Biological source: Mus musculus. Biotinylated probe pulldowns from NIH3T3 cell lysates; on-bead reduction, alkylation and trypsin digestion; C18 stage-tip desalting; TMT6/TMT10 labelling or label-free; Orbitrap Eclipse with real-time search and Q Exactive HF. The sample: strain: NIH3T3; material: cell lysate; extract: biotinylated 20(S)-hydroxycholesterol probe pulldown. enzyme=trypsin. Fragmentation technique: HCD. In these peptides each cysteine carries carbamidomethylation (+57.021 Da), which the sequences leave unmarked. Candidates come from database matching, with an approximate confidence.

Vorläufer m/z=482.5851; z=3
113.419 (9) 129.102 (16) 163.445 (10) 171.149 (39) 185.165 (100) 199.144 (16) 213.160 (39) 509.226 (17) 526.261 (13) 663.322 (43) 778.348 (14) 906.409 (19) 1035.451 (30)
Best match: VLVVEQDHTYSR
Assignment confidence: 0.99
Calculated monoisotopic mass: 1444.7310 Da
Precursor error: +1.7 ppm
Intensity explained: 86%
Bonds covered: 6 of 11
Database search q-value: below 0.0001
Taxon: Mus musculus
Precursor neutral mass: 1444.733 Da
Peak identities: 171.149 = int(VV-CO), 185.165 = a2, 199.144 = int(VV), 213.160 = b2, 526.261 = y4, 663.322 = y5, 778.348 = y6, 906.409 = y7, 1035.451 = y8